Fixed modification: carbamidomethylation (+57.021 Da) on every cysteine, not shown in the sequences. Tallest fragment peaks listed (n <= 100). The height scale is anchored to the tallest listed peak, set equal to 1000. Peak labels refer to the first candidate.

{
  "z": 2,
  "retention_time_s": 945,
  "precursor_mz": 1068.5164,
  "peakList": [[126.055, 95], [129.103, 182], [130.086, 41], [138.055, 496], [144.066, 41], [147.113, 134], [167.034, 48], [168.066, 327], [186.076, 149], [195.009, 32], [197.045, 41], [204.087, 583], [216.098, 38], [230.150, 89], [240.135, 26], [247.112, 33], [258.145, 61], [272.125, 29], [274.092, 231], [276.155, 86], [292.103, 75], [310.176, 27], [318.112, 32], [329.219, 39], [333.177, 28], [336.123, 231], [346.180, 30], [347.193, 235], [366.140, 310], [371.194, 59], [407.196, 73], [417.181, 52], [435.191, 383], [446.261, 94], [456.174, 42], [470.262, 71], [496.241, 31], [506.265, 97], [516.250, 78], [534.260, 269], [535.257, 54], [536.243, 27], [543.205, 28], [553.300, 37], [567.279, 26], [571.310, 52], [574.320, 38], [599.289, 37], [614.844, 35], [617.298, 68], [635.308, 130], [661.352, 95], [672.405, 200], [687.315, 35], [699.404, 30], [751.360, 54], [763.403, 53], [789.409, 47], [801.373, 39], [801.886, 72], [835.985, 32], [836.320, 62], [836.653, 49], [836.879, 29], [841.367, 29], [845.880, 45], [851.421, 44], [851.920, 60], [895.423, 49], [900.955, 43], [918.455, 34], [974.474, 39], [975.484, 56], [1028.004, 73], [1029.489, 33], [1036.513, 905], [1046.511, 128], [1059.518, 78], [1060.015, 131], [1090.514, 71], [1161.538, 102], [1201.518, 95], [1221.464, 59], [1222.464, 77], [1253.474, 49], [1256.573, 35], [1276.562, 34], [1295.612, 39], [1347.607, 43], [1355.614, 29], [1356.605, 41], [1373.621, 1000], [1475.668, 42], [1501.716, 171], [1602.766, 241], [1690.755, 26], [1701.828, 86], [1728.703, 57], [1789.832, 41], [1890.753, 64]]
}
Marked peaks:
147.11 y1 +K
276.16 y2 +E
347.19 y3 +A
446.26 y4 +V
574.32 y5 +Q
661.35 y6 +S
789.41 y7 +Q
918.46 y8 +E
1046.51 y9 +Q
1161.54 y10 +D
1276.56 y11 +D
1373.62 y12 +P
687.32 y12^2+
1501.72 y13 +K
751.36 y13^2+
1602.77 y14 +T
801.89 y14^2+
1701.83 y15 +V
851.42 y15^2+
900.96 y16^2+ +V
974.47 y17^2+ +M[Oxidation]
336.12 b3 +TSM[Oxidation]
435.19 b4 +V
534.26 b5 +V
635.31 b6 +T
763.40 b7 +K
975.48 b9 +PD
1090.51 b10 +D
1347.61 b12 +QE
1475.67 b13 +Q
1690.76 b15 +SQ
845.88 b15^2+
1789.83 b16 +V
895.42 b16^2+
129.10 y1-H2O
130.09 y1-NH3
258.15 y2-H2O
1029.49 y9-NH3
1355.61 y12-H2O
1356.61 y12-NH3
272.13 b3-CH4SO
318.11 b3-H2O
371.19 b4-CH4SO
417.18 b4-H2O
470.26 b5-CH4SO
516.25 b5-H2O
571.31 b6-CH4SO
617.30 b6-H2O
699.40 b7-CH4SO
836.88 b15-H2O^2+
407.20 a4
506.27 a5
1036.51 parent-CH4SO^2+
216.10 internal-QS
230.15 internal-TK
247.11 internal-M[Oxidation]V
329.22 internal-VTK
346.18 internal-M[Oxidation]VV
456.17 internal-PDDQ
851.92 y15^2+ M+1
ID: TSM[Oxidation]VVTKPDDQEQSQVAEK
Chance of being right: 0.99
Formula: C87H146N24O36S | Monoisotopic mass: 2135.0052 Da | Matched intensity: 62% | Bonds covered: 17 of 18 | Source protein: Inter-alpha-trypsin inhibitor heavy chain H4 (ITIH4, Q14624) | Location: 589-607 | Measured neutral mass: 2135.018 Da

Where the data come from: Sampled organism(s): Homo sapiens. Recorded for this sample: material: blood plasma. Frag. method: HCD.